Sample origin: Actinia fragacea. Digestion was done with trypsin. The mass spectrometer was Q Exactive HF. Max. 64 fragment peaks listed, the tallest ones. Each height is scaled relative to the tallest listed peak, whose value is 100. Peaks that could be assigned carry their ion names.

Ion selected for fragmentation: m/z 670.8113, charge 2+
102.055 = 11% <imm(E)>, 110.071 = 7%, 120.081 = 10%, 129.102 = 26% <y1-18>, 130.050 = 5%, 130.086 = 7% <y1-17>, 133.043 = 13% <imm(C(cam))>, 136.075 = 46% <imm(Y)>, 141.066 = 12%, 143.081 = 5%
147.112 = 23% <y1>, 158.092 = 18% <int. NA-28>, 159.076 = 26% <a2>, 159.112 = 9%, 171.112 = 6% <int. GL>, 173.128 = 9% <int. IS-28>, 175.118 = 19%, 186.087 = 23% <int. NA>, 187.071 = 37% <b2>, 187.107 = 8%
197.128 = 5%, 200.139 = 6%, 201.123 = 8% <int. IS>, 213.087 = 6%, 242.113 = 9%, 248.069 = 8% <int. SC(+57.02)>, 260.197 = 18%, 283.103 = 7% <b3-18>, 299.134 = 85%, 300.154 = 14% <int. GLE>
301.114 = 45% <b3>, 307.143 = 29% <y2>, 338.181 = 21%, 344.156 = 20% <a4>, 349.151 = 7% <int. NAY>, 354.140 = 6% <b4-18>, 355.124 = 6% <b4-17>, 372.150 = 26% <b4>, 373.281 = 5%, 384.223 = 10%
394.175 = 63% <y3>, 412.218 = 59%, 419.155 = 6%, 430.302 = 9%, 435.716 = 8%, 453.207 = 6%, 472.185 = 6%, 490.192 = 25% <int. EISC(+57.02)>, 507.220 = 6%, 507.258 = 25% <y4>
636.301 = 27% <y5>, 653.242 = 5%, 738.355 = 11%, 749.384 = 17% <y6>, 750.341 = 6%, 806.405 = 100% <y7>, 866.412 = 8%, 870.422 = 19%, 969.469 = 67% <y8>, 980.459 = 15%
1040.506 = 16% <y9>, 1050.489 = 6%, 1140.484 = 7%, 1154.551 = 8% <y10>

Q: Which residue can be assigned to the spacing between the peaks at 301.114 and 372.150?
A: A difference of 71.036 is observed; it matches alanine (A), residue mass 71.037.

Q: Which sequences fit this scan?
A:
1. GENAYGLEISC(+57.02)K	99%

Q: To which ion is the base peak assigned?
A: It is y7 at m/z 806.405: the last 7 residues (GLEISCK), charge 1+.